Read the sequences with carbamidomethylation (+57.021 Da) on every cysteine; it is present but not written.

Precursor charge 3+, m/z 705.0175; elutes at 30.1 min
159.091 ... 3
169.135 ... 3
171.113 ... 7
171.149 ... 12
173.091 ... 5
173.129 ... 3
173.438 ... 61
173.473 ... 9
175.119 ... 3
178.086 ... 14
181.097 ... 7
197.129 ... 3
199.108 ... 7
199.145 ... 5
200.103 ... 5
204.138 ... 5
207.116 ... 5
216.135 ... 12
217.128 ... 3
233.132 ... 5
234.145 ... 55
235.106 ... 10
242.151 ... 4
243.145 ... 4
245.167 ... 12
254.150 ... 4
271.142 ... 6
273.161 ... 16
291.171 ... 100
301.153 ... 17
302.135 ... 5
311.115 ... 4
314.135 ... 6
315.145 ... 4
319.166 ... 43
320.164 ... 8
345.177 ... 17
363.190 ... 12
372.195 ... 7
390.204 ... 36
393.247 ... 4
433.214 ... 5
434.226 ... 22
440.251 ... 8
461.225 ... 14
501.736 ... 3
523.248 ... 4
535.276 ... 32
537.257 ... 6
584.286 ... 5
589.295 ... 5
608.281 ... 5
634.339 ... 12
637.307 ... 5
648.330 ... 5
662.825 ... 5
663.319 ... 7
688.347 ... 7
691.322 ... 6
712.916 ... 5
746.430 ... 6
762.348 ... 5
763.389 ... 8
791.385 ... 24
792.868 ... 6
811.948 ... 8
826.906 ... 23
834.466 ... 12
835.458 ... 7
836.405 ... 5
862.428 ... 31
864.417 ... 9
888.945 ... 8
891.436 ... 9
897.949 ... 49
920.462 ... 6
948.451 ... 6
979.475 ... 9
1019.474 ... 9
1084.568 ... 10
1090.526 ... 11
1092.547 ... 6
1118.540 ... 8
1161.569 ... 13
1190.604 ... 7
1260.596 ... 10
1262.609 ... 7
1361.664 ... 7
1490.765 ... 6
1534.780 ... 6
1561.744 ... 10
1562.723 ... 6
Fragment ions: y2+ = 234.145, y3+ = 363.190, y4+ = 434.226, y5+ = 535.276, y6+ = 634.339, y11++ = 662.825, y14++ = 791.385, y15++ = 826.906, y16++ = 862.428, y17++ = 897.949, y18++ = 979.475, b2+ = 319.166, b3+ = 390.204, b6+ = 589.295, y2-H2O+ = 216.135, y3-H2O+ = 345.177, y3-H2O++ = 173.091, y7-NH3+ = 688.347, y17-H2O++ = 888.945, b2-H2O+ = 301.153, b3-H2O+ = 372.195, b10-H2O+ = 1090.526, b14-NH3+ = 1561.744, a2+ = 291.171, internal-AV = 171.113, internal-AAG = 200.103, internal-YA = 235.106, internal-AAAG = 271.142, internal-TAE = 302.135, immonium W = 159.091
Peptide candidates:
* [Acetyl]-LYAAAGAEYRNWAVTAESK, probability 0.85
Explained intensity: 55%

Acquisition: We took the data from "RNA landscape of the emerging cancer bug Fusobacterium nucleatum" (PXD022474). Source species: Fusobacterium nucleatum subsp. nucleatum ATCC 23726. Conditions of this sample: strain: ATCC 23726. Enzymatic digestion was performed using trypsin. Tandem mass spectra were obtained on Orbitrap Fusion by means of HCD fragmentation.